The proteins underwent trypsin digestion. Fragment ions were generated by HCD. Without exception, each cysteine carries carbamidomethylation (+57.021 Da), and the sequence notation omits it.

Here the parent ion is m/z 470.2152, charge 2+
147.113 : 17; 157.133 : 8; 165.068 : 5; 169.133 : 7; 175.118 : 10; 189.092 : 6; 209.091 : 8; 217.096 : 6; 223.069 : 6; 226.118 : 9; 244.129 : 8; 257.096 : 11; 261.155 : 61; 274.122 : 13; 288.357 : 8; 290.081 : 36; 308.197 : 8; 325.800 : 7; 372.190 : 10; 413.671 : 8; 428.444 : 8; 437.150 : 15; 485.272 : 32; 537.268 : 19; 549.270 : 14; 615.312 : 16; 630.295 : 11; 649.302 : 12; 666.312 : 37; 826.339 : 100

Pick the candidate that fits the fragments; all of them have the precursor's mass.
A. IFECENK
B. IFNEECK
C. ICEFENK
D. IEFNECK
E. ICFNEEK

Answer: C, ICEFENK. A count of matched b and y ions gives 4 for A, 4 for B, 7 for C, 3 for D and 5 for E.

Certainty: secure, 99%
Ions assigned:
- 826.34: y6+
- 261.16: y2+
- 666.31: y5+
- 290.08: int. CE
- 537.27: y4+
- 147.11: y1+
- 437.15: int. CEF
- 274.12: b2+
- 372.19: y3-H2O+
- 244.13: y2-NH3+
- 413.67: y6++